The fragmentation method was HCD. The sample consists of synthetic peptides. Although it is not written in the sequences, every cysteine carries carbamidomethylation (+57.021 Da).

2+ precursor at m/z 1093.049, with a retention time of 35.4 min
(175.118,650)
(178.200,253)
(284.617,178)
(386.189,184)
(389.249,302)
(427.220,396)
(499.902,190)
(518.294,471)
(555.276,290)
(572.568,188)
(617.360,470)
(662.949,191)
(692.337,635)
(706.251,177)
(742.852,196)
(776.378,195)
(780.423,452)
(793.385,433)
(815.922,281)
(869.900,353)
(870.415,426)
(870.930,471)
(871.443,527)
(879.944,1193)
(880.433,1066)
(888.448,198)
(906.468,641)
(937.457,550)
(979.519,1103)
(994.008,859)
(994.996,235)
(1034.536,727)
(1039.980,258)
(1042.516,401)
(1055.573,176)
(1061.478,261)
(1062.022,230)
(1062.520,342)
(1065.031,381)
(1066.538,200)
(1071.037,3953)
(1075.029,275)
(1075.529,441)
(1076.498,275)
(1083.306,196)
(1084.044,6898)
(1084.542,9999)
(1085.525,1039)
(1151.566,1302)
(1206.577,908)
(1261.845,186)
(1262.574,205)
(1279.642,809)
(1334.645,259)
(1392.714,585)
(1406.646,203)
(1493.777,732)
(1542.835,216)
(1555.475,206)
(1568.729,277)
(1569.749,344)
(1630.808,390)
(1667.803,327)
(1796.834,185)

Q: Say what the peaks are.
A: 1084.542 [precursor-NH3 2+]; 1084.044 [precursor-H2O 2+]; 1151.566 [y10]; 879.944 [y15 2+]; 979.519 [y8]; 1206.577 [b11]; 994.008 [y17 2+]; 1279.642 [y11]; 1493.777 [y13]; 1034.536 [b9]; 175.118 [y1]; 906.468 [b8]; 692.337 [b6]; 1392.714 [y12]; 937.457 [y16 2+]; 871.443 [y15-NH3 2+]; 870.930 [y15-H2O 2+]; 518.294 [y4]; 617.360 [y5]; 780.423 [y6]; 793.385 [b7]; 1042.516 [y18 2+]; 427.220 [b4]; 1630.808 [y14]; 1667.803 [b15]; 389.249 [y3]; 555.276 [b5]; 815.922 [y14 2+]; 1568.729 [b14]; 1334.645 [b12]; 888.448 [b8-H2O]; 1796.834 [b16]

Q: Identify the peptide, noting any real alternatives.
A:
#1 TPLDQHTLQGDQAYVETIR - near certain, 99%

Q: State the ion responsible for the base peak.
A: That peak, m/z 1084.542, is precursor-NH3 2+: the whole peptide after loss of ammonia.

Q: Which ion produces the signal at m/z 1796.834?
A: m/z 1796.834 is due to b16, that is, the first 16 residues (TPLDQHTLQGDQAYVE), charge 1+.

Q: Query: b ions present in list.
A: b4, b5, b6, b7, b8, b9, b11, b12, b14, b15 and b16.

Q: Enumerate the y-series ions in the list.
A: y1, y3, y4, y5, y6, y8, y10, y11, y12, y13, y14, y15, y16, y17 and y18.